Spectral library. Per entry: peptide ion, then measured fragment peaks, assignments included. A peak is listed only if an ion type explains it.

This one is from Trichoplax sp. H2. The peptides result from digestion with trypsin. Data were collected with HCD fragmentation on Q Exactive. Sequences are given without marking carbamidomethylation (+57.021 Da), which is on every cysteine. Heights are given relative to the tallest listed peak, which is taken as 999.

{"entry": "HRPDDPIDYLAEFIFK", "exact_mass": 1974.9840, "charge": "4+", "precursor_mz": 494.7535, "peakList": [[136.075, 669, "imm. Y"], [147.112, 97, "y1"], [201.086, 84, "int. AE"], [294.178, 151, "y2"], [311.138, 128, "b5++"], [326.170, 135, "int. DPI"], [348.155, 153, "int. AEF"], [359.665, 109, "b6++"], [473.719, 999, "b8++"], [506.243, 73, "b4"], [554.333, 117, "y4"], [555.247, 344, "b9++"], [611.794, 69, "b10++"], [621.269, 325, "b5"], [683.374, 148, "y5"], [754.411, 341, "y6"], [946.427, 255, "b8"]]}
Estimated confidence: 0.99

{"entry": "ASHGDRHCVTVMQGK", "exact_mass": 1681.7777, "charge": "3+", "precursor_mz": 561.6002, "peakList": [[129.102, 999, "y1-H2O"], [130.086, 255, "y1-NH3"], [131.081, 93, "a2"], [133.043, 65, "imm. C(cam)"], [147.113, 296, "y1"], [159.076, 88, "b2"], [186.124, 220, "y2-H2O"], [204.134, 722, "y2"], [278.124, 73, "b3-H2O"], [296.134, 96, "b3"], [314.182, 94, "y3-H2O"], [315.167, 146, "y3-NH3"], [332.191, 82, "y3"], [463.229, 157, "y4"], [508.910, 813, "y13+++"], [510.724, 187, "b9++"], [537.922, 242, "y14+++"], [552.240, 343, "b10-H2O++"], [555.601, 65, "p-H2O+++"], [555.924, 172, "p-NH3+++"], [601.779, 60, "b11-H2O++"], [602.277, 70, "b11-H2O++ isotope"], [610.782, 216, "b11++"], [663.350, 225, "y6"], [676.307, 70, "b12++"], [685.822, 95, "y12-NH3++"], [694.330, 533, "y12++"], [762.858, 164, "y13++"]]}
Estimated confidence: 0.99

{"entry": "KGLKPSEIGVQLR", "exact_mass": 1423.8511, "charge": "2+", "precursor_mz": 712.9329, "peakList": [[175.119, 165, "y1"], [186.124, 34, "b2"], [242.185, 69, "int. LK"], [281.198, 48, "b3-H2O"], [288.203, 137, "y2"], [299.207, 257, "b3"], [427.302, 462, "b4"], [563.830, 87, "y10++"], [648.882, 149, "y12++"], [998.564, 999, "y9"]]}
Estimated confidence: 0.99

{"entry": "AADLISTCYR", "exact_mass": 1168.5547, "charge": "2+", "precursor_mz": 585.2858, "peakList": [[86.097, 999, "imm. L/I"], [115.087, 303, "a2"], [133.043, 202, "imm. C(cam)"], [136.076, 314, "imm. Y"], [143.081, 399, "b2"], [175.119, 283, "y1"], [258.108, 928, "b3"], [338.182, 107, "y2"], [343.198, 247, "a4"], [371.192, 328, "b4"], [599.262, 115, "y4"], [686.290, 966, "y5"], [799.373, 601, "y6"], [1027.485, 65, "y8"]]}
Estimated confidence: 0.99

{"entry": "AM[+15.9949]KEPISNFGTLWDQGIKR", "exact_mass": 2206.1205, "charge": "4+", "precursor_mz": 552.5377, "peakList": [[158.091, 93, "y1-NH3"], [159.091, 765, "imm. W"], [173.127, 300, "int. IS-CO"], [175.118, 999, "y1"], [183.112, 106, "int. IS-H2O"], [187.143, 895, "int. TL-CO"], [197.128, 126, "int. TL-H2O"], [200.139, 105, "y3-NH3++"], [201.122, 277, "int. IS"], [202.082, 289, "int. SN"], [215.138, 322, "int. TL"], [219.079, 120, "b2"], [240.132, 117, "int. KE-H2O"], [258.144, 99, "int. KE"], [287.137, 213, "b5++"], [292.678, 137, "y5-NH3++"], [303.212, 104, "y2"], [412.219, 115, "b4-CH4SO"], [451.743, 573, "y7++"], [473.316, 253, "y4"], [476.215, 362, "b4"], [508.284, 335, "y8++"], [558.806, 222, "y9++"], [573.269, 247, "b5"], [578.316, 113, "y10-H2O++"], [587.319, 882, "y10++"], [601.374, 674, "y5"], [651.851, 107, "y11-H2O++"], [660.850, 312, "y11++"], [716.405, 569, "y6"], [761.393, 107, "y13++"], [902.481, 568, "y7"], [1015.565, 133, "y8"], [1173.632, 94, "y10"]]}
Estimated confidence: 0.99